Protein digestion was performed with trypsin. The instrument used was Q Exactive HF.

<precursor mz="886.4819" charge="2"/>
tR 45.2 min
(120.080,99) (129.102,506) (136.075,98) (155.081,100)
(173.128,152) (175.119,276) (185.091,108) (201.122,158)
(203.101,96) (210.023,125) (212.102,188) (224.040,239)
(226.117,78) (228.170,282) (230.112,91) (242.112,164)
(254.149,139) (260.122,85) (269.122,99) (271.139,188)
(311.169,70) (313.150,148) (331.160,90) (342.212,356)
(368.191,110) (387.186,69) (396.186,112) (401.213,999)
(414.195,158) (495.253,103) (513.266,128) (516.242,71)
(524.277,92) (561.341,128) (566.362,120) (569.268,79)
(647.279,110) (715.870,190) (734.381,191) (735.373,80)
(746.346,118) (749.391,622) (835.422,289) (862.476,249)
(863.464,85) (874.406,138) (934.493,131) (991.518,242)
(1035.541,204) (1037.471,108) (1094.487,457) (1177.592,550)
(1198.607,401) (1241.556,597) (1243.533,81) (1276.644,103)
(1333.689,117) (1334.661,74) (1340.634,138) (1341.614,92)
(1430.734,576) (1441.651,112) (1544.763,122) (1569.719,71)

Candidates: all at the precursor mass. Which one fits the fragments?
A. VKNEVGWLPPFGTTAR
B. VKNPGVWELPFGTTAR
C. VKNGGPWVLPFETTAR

Choice B (VKNPGVWELPFGTTAR). In terms of matched b and y ions, the counts are 7 for A, 11 for B and 7 for C.

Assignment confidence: very strong, 99%
Fragment matches: Imm-F at 120.080, y1 at 175.119, b2 at 228.170, internal GTT-H2O at 242.112, internal PGV at 254.149, internal GTT at 260.122, internal NPG at 269.122, internal GTTA at 331.160, b3 at 342.212, internal NPGV at 368.191, internal PGVWE at 569.268, y13^2+ at 715.870, y7 at 749.391, y8 at 862.476, y9 at 991.518, y10 at 1177.592, y12 at 1333.689, y13 at 1430.734, y14 at 1544.763
Likely interfering peptide: ADISSVYTVTGPLYER [z=2] - b4 at 387.186, y6 at 734.381, y7 at 835.422, y8 at 934.493, y9 at 1035.541, y10 at 1198.607